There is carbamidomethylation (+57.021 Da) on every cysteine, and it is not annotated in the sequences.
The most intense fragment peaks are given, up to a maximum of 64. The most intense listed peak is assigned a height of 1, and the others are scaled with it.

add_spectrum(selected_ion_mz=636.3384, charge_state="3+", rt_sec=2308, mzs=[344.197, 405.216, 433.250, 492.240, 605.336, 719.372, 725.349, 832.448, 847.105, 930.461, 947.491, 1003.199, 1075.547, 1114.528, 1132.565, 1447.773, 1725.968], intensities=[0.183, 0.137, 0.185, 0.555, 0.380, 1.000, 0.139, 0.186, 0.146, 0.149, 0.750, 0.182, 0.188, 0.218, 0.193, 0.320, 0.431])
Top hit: FTIALGTAGQDLNLSTER
Confidence in the match: secure
Mods: none; Elemental formula: C82H135N23O29; Monoisotopic mass: 1905.9796 Da; Error: +7.2 ppm; Backbone bonds with an ion: 9 of 17; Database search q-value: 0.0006
Assigned peaks:
344.197,b3-H2O
405.216,y3
433.250,b4
492.240,y4
605.336,y5
719.372,y6
832.448,b9
930.461,y8-NH3
947.491,y8
1075.547,b11
1114.528,y10-H2O
1132.565,y10

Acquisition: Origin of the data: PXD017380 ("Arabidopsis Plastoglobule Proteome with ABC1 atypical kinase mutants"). Taxon: Arabidopsis thaliana. Sample conditions: strain: Col-0; time: 2.5 weeks growth; medium: soil, 16 hour photoperiod. The digesting enzyme was trypsin. The data come from Q Exactive.